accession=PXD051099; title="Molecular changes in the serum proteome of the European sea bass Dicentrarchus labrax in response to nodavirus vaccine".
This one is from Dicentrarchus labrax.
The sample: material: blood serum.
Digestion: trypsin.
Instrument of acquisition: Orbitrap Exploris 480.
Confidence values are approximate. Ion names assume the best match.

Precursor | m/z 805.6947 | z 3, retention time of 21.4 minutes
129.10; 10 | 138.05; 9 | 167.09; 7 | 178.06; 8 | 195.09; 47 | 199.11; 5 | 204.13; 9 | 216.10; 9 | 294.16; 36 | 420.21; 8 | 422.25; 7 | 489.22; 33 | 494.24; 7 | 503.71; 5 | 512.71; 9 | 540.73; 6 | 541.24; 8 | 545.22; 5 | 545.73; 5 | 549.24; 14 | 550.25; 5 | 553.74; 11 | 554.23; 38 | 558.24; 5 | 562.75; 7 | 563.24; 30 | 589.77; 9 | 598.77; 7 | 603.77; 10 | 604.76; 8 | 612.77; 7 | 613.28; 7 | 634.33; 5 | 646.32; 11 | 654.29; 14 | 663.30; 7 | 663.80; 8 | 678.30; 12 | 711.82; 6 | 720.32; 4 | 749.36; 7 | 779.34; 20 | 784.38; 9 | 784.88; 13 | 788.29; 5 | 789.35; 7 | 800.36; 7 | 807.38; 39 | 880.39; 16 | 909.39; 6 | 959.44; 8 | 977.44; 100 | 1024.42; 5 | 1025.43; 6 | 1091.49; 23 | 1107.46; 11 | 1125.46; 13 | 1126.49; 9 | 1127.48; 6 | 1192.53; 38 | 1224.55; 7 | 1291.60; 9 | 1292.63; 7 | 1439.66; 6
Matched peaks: [(204.13, "y2 +GK"), (167.09, "y3²⁺ +E"), (420.21, "y4 +S"), (678.30, "y6 +EE"), (779.34, "y7 +T"), (880.39, "y8 +T"), (977.44, "y9 +P"), (489.22, "y9²⁺"), (1091.49, "y10 +N"), (1192.53, "y11 +T"), (1291.60, "y12 +V"), (195.09, "b2 +GH"), (294.16, "b3 +V"), (422.25, "b4 +K"), (634.33, "b6 +PD"), (749.36, "b7 +D"), (909.39, "b8 +C(cam)"), (562.75, "b10²⁺ +NT"), (129.10, "y1-H2O"), (959.44, "y9-H2O"), (503.71, "b9-NH3²⁺"), (1107.46, "b10-NH3"), (553.74, "b10-H2O²⁺"), (554.23, "b10-NH3²⁺"), (603.77, "b11-NH3²⁺"), (654.29, "b12-NH3²⁺"), (1126.49, "b21-NH3²⁺"), (199.11, "int(PT)"), (216.10, "int(NT)"), (558.24, "int(PTTEE)")]
Hits: {"GHVKPDDC(cam)NTVTNPTTEESEGK": "99%"}
Modified residues: carbamidomethylation on C8
Elemental formula: C97H155N29O41S
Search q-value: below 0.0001
Source protein: Complement component C9 (A0A8C4F532)
Neutral mass: 2414.062 Da
Order not shown by the fragments: G1-H2, P5-D6, N9-T10, G21-K22